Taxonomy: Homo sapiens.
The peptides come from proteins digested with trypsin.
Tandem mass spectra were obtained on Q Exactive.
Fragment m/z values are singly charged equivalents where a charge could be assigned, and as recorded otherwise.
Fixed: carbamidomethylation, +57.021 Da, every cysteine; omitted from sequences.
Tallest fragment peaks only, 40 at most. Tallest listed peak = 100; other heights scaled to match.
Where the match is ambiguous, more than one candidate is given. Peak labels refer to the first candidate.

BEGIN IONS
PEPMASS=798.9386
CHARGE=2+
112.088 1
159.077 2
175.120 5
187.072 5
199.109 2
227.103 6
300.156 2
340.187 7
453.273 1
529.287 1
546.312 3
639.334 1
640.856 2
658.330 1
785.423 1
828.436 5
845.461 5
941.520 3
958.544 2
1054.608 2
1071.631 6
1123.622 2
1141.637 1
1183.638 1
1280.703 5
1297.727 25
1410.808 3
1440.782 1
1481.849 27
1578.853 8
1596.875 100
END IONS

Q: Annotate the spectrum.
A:
175.120: y1 +R
546.312: y5
845.461: y8 +GLE
958.544: y9 +L
1071.631: y10 +L
1297.727: y12 +PE
1410.808: y13 +L
1481.849: y14 +A
187.072: b2 +DA
300.156: b3 +L
639.334: b6 +PEL
529.287: y5-NH3
658.330: y6-NH3
828.436: y8-NH3
941.520: y9-NH3
1054.608: y10-NH3
1183.638: y11-NH3
1280.703: y12-NH3
640.856: y12-NH3++
159.077: a2
1596.875: parent
199.109: int(PE-CO)
227.103: int(PE)
340.187: int(LPE)
453.273: int(LPEL)
112.088: imm. R-NH3

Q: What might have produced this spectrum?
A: DALPELLGLEAGSRR (0.99)

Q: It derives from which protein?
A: Ribosome biogenesis protein SLX9 homolog (SLX9, Q9NSI2), residues 149 to 163.